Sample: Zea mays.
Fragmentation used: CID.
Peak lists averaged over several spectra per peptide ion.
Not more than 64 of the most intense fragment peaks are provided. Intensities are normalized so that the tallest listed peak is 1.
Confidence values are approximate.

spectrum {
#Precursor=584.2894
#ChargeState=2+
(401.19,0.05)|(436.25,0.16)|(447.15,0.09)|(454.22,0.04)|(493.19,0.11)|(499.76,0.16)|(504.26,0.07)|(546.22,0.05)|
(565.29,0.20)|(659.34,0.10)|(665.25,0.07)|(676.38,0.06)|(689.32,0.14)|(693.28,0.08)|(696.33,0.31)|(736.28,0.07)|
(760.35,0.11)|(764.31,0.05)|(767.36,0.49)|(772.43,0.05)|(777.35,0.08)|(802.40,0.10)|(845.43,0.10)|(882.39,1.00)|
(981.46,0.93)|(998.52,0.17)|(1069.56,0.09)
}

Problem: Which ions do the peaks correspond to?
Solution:
b4	401.19
y4	436.25
internal-DAME	447.15
b5-H2O	454.22
y5	565.29
y6	696.33
y7	767.36
y8	882.39
y9	981.46

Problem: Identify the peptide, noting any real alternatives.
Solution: SVVDAMEFAAK - 0.99

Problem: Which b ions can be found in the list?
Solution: b4.

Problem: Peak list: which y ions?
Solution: y4, y5, y6, y7, y8 and y9.

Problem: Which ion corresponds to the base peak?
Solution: You are looking at y8 at m/z 882.39, which corresponds to the last 8 residues (DAMEFAAK), charge 1+.